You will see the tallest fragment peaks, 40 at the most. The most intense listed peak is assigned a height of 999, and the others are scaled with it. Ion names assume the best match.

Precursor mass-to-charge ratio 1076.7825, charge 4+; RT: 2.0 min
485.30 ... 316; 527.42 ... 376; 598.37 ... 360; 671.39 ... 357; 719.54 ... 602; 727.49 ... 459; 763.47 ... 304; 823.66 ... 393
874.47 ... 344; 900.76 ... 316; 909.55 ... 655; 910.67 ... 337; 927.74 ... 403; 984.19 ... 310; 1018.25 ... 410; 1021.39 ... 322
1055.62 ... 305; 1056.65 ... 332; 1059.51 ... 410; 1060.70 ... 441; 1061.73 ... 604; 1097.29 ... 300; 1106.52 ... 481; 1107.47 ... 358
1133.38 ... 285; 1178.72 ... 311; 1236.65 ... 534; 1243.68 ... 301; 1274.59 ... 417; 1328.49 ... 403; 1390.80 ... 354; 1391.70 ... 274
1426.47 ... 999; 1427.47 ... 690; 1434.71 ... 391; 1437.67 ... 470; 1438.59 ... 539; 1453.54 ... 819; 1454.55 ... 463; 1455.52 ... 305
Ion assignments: {"y3": 485.30, "y5": 671.39, "y9": 1106.52, "y12": 1453.54, "b16^2+": 823.66, "b18^2+": 909.55, "b27^2+": 1390.80, "b27^3+": 927.74, "b28^2+": 1426.47, "b38^3+": 1328.49, "b33-18^3+": 1133.38, "y9 M+1": 1107.47, "y12 M+1": 1454.55}
Possible identities:
#1 KLEEHGALANTIVVVATASESAALQYLAP(ox)YAGC(cam)AM(ox)GEYFR [unlikely]

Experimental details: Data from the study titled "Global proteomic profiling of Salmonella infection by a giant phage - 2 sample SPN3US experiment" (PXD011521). The study profiles the proteome of Salmonella enterica serovar Typhimurium cells infected with the giant phage SPN3US. It compares them with an uninfected culture at 20 minutes post infection. Each sample's gel lane was cut into six slices that were analysed separately. Proteins were cut into peptides with trypsin. The peptides were measured on LTQ Orbitrap Velos. The fragment scans are low resolution (about ±0.5 m/z).